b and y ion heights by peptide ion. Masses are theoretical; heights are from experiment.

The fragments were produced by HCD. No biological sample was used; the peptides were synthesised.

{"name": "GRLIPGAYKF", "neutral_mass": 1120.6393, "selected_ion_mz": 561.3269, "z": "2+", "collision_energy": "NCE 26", "masses": [166.0863, 294.1812, 333.2083, 414.7400, 440.2980, 457.2445, 478.7874, 594.3722, 665.4093, 682.3559, 828.4727, 956.5676], "heights": [0.040, 0.190, 0.030, 0.020, 0.250, 0.050, 0.050, 0.030, 0.340, 0.150, 1.000, 0.060], "label": ["y1", "y2", "b7++", "b8++", "b4", "y3", "b9++", "b6", "b7", "y6", "b8", "b9"]}

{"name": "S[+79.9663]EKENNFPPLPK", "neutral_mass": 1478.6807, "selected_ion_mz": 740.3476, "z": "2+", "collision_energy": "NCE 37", "masses": [147.1128, 244.1656, 357.2496, 454.3024, 551.3552, 592.3271, 698.4236, 782.2717, 812.4665, 926.5094, 929.3400, 1055.5520, 1183.6470], "heights": [0.170, 1.000, 0.040, 0.100, 0.640, 0.040, 0.080, 0.050, 0.040, 0.090, 0.030, 0.170, 0.010], "label": ["y1", "y2", "y3", "y4", "y5", "y10++", "y6", "b6", "y7", "y8", "b7", "y9", "y10"]}

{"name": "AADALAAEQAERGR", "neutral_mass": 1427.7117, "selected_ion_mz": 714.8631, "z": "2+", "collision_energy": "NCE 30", "masses": [143.0815, 175.1190, 232.1404, 258.1085, 329.1456, 388.2415, 442.2296, 494.2520, 513.2667, 550.7940, 586.3126, 643.8260, 716.3798, 845.4224, 916.4595, 987.4966, 1254.6073], "heights": [0.030, 0.030, 0.060, 0.130, 0.200, 0.140, 0.130, 0.040, 0.100, 0.050, 1.000, 0.100, 0.080, 0.050, 0.070, 0.090, 0.050], "label": ["b2", "y1", "y2", "b3", "b4", "y3", "b5", "y9++", "b6", "y10++", "y11++", "y12++", "y6", "y7", "y8", "y9", "b13"]}

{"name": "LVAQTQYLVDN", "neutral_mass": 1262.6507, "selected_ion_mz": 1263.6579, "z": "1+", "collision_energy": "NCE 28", "masses": [213.1598, 248.0877, 284.1969, 347.1561, 412.2554, 460.2402, 513.3031, 641.3617, 751.3621, 804.4250, 852.4098, 917.5091, 1016.5775, 1051.5055, 1131.6045], "heights": [0.170, 0.020, 0.070, 0.040, 0.240, 0.040, 0.290, 0.430, 0.110, 1.000, 0.050, 0.630, 0.240, 0.040, 0.080], "label": ["b2", "y2", "b3", "y3", "b4", "y4", "b5", "b6", "y6", "b7", "y7", "b8", "b9", "y9", "b10"]}

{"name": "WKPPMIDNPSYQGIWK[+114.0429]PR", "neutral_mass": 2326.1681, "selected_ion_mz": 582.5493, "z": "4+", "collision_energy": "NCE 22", "masses": [257.6584, 272.1717, 315.1815, 320.6674, 350.6981, 377.2094, 407.2401, 434.7229, 435.7509, 449.2386, 487.2529, 491.7444, 499.7802, 514.3096, 525.5952, 563.2899, 581.3118, 583.7868, 624.8278, 640.3276, 671.6719, 673.3542, 700.3889, 714.3702, 730.3757, 753.4116, 757.8585, 787.8892, 813.4730, 814.4005, 844.4312, 868.4386, 870.4944, 982.4815, 998.5530], "heights": [0.020, 0.330, 0.210, 0.030, 0.260, 0.050, 0.040, 0.120, 0.050, 0.270, 0.060, 0.090, 0.030, 0.210, 0.050, 0.070, 0.080, 0.040, 0.100, 0.240, 0.340, 1.000, 0.950, 0.030, 0.220, 0.080, 0.190, 0.220, 0.050, 0.020, 0.090, 0.090, 0.220, 0.110, 0.090], "label": ["y3++", "y2", "b2", "b5++", "y4++", "b6++", "y5++", "b7++", "y6++", "y10+++", "y11+++", "b8++", "y7++", "y3", "y12+++", "y13+++", "y8++", "b10++", "y9++", "b5", "y16+++", "y10++", "y4", "y17+++", "y11++", "b6", "b13++", "y12++", "y5", "b14++", "y13++", "b7", "y6", "b8", "y7"]}

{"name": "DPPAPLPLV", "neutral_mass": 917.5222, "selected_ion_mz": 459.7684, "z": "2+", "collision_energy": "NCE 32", "masses": [118.0863, 213.0870, 231.1703, 310.1397, 328.2231, 381.1768, 478.2296, 591.3137, 688.3665, 801.4505], "heights": [0.350, 0.100, 0.130, 0.130, 0.280, 0.340, 0.110, 1.000, 0.120, 0.120], "label": ["y1", "b2", "y2", "b3", "y3", "b4", "b5", "b6", "b7", "b8"]}

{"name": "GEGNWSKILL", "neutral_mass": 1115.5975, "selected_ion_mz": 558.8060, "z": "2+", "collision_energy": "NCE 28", "masses": [132.1019, 187.0713, 244.0928, 245.1860, 358.1357, 358.2700, 380.1747, 380.2418, 436.7167, 486.3650, 544.2150, 573.3970, 631.2471, 759.3420, 759.4763, 872.4261, 930.5407, 985.5101], "heights": [0.390, 0.300, 0.060, 0.400, 0.090, 0.030, 0.030, 0.020, 0.060, 0.100, 0.110, 0.380, 0.050, 0.220, 0.190, 1.000, 0.190, 0.360], "label": ["y1", "b2", "b3", "y2", "b4", "y3", "b7++", "y6++", "b8++", "y4", "b5", "y5", "b6", "b7", "y6", "b8", "y8", "b9"]}

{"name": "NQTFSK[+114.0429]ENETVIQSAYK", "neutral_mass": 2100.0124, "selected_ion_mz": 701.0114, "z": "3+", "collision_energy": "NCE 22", "masses": [147.1128, 243.1088, 310.1761, 344.1565, 355.1976, 381.2133, 404.7318, 455.2556, 468.2453, 475.2223, 491.2249, 519.7769, 532.2438, 576.7984, 578.2569, 596.3038, 596.7651, 641.3197, 647.2889, 696.8231, 709.3879, 753.3652, 762.3887, 805.9047, 808.4564, 817.3945, 820.3948, 879.4388, 896.4290, 909.5040, 929.9627, 949.4374, 977.9607, 993.9920, 1038.5466, 1063.4803, 1152.5895, 1192.5229, 1281.6321, 1392.6390], "heights": [0.060, 0.610, 0.080, 0.120, 0.040, 0.040, 0.030, 0.040, 0.140, 0.010, 0.030, 0.010, 0.040, 0.030, 0.040, 0.290, 0.130, 0.010, 0.130, 0.110, 0.810, 0.030, 0.120, 0.300, 0.440, 0.020, 0.030, 0.450, 0.010, 0.460, 1.000, 0.060, 0.010, 0.010, 0.100, 0.020, 0.080, 0.030, 0.040, 0.010], "label": ["y1", "b2", "y2", "b3", "y6++", "y3", "y7++", "y8++", "y4", "b7++", "b4", "y9++", "b8++", "y10++", "b5", "y5", "b9++", "y11++", "b10++", "b11++", "y6", "b12++", "y12++", "y13++", "y7", "b13++", "b6", "y14++", "b15++", "y8", "y15++", "b7", "b16++", "y16++", "y9", "b8", "y10", "b9", "y11", "b11"]}

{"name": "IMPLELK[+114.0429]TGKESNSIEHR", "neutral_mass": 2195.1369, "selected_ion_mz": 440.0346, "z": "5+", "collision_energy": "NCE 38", "masses": [156.5926, 175.1190, 245.1318, 312.1779, 441.2205, 550.2782, 554.3045, 629.3127, 641.3365, 750.3817, 755.3795, 842.4115, 971.4541, 1156.5706, 1257.6182], "heights": [0.070, 0.690, 0.160, 0.870, 1.000, 0.100, 0.250, 0.160, 0.260, 0.070, 0.140, 0.310, 0.230, 0.080, 0.090], "label": ["y2++", "y1", "b2", "y2", "y3", "y9++", "y4", "y11++", "y5", "y12++", "y6", "y7", "y8", "y10", "y11"]}